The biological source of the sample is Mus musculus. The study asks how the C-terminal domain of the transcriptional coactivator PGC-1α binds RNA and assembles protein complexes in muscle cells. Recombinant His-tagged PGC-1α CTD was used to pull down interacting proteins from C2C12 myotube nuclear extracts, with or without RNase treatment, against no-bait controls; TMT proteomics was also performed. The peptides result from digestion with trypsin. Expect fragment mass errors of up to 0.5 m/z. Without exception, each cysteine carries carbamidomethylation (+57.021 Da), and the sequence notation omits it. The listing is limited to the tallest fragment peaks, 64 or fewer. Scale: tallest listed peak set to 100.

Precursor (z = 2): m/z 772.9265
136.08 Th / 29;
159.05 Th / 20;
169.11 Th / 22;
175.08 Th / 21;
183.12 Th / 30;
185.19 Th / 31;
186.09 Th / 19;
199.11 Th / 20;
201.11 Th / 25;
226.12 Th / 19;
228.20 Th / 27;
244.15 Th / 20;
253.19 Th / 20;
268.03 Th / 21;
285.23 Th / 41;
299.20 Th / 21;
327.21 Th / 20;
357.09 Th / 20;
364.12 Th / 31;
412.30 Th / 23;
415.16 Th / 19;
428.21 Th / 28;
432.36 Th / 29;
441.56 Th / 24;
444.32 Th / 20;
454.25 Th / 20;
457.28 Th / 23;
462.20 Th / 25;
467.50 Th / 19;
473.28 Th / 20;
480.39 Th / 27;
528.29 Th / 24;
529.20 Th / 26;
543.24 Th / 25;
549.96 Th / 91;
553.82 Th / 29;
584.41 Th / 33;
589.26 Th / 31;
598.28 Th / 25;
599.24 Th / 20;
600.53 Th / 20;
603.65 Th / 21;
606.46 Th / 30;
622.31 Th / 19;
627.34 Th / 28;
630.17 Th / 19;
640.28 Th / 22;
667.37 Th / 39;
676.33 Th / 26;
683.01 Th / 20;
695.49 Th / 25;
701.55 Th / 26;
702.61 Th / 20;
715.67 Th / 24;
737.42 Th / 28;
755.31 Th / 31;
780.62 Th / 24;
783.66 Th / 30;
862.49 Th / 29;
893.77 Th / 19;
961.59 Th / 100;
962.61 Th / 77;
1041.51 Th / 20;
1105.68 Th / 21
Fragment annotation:
* 584.41 = y5
* 285.23 = b3
* 432.36 = b4
* 529.20 = b5
* 862.49 = b8
* 961.59 = b9
* 549.96 = b10++
* 169.11 = b2-NH3
* 962.61 = b9 isotope
Peptide call: KGVFPVSFVHILSD
Estimated confidence: high
Other possibilities: none
Molecular formula: C74H113N17O19
Precursor mass error: -0.9 ppm
Precursor neutral mass: 1543.838 Da
Order taken from the database: K1-V3, V6-F8, I11-D14